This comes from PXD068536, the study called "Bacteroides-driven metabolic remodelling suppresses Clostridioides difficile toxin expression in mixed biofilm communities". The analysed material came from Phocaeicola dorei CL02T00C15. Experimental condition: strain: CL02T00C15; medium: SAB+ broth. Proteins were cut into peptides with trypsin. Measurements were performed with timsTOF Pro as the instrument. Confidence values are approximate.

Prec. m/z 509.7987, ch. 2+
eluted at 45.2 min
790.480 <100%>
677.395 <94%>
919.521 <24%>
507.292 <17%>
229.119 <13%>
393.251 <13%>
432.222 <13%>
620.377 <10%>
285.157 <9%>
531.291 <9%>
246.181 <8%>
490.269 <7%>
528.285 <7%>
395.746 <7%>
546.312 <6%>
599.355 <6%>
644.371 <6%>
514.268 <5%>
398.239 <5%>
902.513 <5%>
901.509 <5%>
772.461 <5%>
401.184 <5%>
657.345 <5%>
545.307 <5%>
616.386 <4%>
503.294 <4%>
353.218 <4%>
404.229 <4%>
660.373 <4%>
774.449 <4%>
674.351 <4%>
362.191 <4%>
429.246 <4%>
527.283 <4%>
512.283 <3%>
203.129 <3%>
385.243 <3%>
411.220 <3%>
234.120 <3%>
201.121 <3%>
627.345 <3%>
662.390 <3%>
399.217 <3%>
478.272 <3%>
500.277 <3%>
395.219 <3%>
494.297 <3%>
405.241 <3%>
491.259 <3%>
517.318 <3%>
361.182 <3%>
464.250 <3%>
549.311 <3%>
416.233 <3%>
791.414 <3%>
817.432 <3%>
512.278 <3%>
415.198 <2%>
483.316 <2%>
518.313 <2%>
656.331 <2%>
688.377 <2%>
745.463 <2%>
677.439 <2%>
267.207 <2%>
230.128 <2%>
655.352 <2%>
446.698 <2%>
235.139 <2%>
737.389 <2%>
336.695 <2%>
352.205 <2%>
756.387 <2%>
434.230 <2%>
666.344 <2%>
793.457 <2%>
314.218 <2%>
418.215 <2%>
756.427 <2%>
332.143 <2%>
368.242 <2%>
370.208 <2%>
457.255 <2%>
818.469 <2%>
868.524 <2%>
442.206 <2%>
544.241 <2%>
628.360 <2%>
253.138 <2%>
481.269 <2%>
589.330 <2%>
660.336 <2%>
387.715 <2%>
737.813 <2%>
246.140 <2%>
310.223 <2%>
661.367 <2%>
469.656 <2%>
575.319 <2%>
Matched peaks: 246.181 [y2 +VK]; 393.251 [y3 +F]; 507.292 [y4 +N]; 620.377 [y5 +L]; 677.395 [y6 +G]; 790.480 [y7 +I]; 395.746 [y7++]; 919.521 [y8 +E]; 229.119 [b2 +VE]; 399.217 [b4 +IG]; 490.269 [y4-NH3]; 660.373 [y6-NH3]; 901.509 [y8-H2O]; 902.513 [y8-NH3]; 494.297 [b5-H2O]; 756.387 [b7-NH3]; 201.121 [a2]; 285.157 [GLN internal]; 398.239 [IGLN internal]; 432.222 [GLNF internal]
Possible sequences:
* VEIGLNFVK: 99%
Modified residues: none | Elemental formula: C48H79N11O13 | Mass error: -3.0 ppm | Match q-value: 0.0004 | Precursor neutral mass: 1017.583 Da